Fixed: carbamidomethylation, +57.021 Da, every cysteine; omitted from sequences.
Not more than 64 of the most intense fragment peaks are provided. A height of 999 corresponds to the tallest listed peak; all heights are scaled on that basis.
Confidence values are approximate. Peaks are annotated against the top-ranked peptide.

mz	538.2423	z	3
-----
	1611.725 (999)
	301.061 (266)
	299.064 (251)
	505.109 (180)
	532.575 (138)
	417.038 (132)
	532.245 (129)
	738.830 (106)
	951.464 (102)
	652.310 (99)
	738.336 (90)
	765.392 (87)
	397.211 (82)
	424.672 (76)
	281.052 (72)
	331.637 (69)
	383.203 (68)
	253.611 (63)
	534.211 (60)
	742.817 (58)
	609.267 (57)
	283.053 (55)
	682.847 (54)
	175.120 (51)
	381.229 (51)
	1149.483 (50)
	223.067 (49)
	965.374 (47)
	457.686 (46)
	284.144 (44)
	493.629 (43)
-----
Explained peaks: precursor-NH3^3 (532.575), precursor-H2O^3 (532.245), y8 (951.464), y11^2 (652.310), y13^2 (738.336), y6 (765.392), y3 (397.211), b8^2 (424.672), b6^2 (331.637), y6^2 (383.203), b5 (534.211)
Sequence: HGN(deam)SHQGEPRDYSK (medium)
Measured neutral mass: 1611.705 Da

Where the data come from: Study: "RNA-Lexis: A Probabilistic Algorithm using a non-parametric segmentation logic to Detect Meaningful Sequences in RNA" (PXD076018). The sample is from Homo sapiens. enzyme=trypsin. Instrument: Orbitrap Exploris 480. The software merged each recognised isotope cluster into one peak at charge 1.